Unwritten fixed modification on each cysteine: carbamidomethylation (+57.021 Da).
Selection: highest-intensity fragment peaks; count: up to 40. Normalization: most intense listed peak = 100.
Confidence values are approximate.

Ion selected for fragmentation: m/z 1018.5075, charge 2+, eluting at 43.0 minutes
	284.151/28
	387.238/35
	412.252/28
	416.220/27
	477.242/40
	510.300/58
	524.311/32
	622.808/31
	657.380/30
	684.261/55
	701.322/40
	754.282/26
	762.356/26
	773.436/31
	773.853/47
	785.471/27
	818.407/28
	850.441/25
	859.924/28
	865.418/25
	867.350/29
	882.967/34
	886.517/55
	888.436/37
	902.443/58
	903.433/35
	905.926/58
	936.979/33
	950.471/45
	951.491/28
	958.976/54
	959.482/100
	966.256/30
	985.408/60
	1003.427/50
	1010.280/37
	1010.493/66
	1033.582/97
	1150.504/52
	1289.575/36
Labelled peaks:
- 416.220: y4-H2O
- 657.380: internal PWIIF
- 684.261: internal PNENDN
- 773.436: b6
- 886.517: b7
- 902.443: b15++
- 950.471: b16-NH3++
- 958.976: b16++
- 959.482: y16-NH3++
- 985.408: y9-H2O
- 1003.427: y9
- 1033.582: b8
- 1150.504: y10
Ranked matches:
1. TFKPWIIFPNENDNSLT: fairly high
Order taken from the database: T1-I6, P9-S15

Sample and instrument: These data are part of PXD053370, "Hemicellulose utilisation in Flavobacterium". Derived from Flavobacterium sp. F52. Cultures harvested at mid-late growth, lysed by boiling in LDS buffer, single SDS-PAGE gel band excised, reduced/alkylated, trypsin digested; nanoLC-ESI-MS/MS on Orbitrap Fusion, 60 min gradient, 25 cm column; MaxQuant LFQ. Recorded for this sample: material: whole cells; medium: minimal A medium with glucose. The enzyme used for digestion was trypsin. Instrument: Orbitrap Fusion.